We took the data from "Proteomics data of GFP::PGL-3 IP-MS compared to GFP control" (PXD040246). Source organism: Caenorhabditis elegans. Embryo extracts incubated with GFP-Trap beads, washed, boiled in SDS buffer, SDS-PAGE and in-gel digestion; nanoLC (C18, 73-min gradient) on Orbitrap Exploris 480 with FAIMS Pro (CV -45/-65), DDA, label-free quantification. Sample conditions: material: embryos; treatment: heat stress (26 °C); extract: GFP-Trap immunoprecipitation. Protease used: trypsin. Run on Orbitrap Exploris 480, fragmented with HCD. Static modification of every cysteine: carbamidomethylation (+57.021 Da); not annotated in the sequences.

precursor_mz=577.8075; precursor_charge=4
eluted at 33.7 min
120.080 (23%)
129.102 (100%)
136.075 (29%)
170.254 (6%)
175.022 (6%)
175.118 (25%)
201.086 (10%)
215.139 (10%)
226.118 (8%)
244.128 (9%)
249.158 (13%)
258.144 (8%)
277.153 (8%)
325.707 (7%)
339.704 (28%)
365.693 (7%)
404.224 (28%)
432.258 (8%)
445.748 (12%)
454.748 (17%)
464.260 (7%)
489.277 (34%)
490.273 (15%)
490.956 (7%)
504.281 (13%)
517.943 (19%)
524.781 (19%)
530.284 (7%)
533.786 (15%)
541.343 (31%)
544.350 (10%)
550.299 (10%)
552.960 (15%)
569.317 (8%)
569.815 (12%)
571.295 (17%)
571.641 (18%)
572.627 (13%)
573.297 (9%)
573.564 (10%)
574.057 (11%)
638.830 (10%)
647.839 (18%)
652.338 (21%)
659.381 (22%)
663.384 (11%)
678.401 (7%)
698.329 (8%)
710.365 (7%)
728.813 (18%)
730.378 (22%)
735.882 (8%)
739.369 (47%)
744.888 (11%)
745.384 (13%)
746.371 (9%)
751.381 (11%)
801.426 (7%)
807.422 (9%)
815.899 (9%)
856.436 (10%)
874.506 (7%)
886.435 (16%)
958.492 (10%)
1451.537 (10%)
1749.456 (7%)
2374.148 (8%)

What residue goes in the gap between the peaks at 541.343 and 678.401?
It works out to 137.058, which fits histidine (H) (residue mass 137.059).

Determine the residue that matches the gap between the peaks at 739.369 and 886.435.
The peaks are 147.066 apart, matching phenylalanine (F) with residue mass 147.068.

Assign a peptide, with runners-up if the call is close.
RLTGLHETASIDKFSYGVASR (very strong)

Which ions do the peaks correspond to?
y7: 739.369
y5: 489.277
b5: 541.343
immonium Y: 136.075
b7++: 404.224
b6++: 339.704
y1: 175.118
immonium F: 120.080
y6: 652.338
b10-H2O++: 524.781
b12++: 647.839
b8++: 454.748
y8: 886.435
b10++: 533.786
b9++: 490.273
b15+++: 552.960
internal-IDKF: 504.281
b8-H2O++: 445.748
y14++: 751.381
internal-LT: 215.139
b12-H2O++: 638.830
internal-DK: 244.128
precursor-H2O++++: 573.297
y15++: 815.899
y4: 432.258
internal-VAS: 258.144
b6: 678.401

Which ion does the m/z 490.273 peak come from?
Ion: b9++. m/z: 490.273. Corresponds to the first 9 residues (RLTGLHETA), charge 2+.